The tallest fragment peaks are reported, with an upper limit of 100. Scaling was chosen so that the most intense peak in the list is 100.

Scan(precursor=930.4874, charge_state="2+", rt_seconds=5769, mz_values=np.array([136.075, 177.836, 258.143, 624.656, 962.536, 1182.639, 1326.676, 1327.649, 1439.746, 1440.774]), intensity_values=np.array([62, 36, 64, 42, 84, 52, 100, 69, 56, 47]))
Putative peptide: SGLYLGSGYFTAIQNLR [0.90]
Mods: none; Calculated mass: 1858.9577 Da; Error: +1.3 ppm; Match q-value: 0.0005; Order not fixed by the main ion series: S1-L3, G6-S7, G8-Y9, F10-R17
Peaks accounted for: 962.54 is y8 | 1182.64 is y10 | 1326.68 is y12 | 1439.75 is y13 | 258.14 is b3 | 136.08 is immonium Y

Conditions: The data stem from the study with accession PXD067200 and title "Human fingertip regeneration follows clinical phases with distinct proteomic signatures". Origin (species): Homo sapiens. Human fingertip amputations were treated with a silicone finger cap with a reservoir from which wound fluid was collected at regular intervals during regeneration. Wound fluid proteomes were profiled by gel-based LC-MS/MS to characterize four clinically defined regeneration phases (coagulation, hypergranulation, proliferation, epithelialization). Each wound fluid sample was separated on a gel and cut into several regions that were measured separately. Experimental condition: material: wound fluid; clinical group: fingertip amputation wound; treatment: silicone finger cap. The digestion used trypsin. Tandem mass spectra were obtained on Q Exactive HF.